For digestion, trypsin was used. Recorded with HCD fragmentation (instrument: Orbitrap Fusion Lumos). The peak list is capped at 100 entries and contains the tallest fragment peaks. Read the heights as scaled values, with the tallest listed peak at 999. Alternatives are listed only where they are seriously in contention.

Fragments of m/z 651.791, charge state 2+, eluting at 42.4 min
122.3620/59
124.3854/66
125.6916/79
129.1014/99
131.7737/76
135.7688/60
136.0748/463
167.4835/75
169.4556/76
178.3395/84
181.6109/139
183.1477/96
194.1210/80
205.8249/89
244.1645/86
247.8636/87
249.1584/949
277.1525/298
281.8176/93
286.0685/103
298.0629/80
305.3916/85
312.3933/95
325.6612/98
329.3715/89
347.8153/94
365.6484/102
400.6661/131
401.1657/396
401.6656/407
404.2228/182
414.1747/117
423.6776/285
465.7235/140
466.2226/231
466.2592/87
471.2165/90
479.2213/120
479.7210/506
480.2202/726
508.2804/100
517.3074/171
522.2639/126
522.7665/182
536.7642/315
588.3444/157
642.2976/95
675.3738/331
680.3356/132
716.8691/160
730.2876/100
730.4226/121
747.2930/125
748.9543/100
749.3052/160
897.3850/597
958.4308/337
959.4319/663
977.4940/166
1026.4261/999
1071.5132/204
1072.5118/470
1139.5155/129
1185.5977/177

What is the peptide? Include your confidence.
YLEC(+119.00)SALTQR, probability 0.90

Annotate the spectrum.
  404.2228 y3
  517.3074 y4
  588.3444 y5
  675.3738 y6
  897.3850 y7
  1026.4261 y8
  1139.5155 y9
  277.1525 b2
  249.1584 a2
  136.0748 imm(Y)

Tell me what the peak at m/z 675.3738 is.
That peak, m/z 675.3738, is y6: the last 6 residues (SALTQR), charge 1+.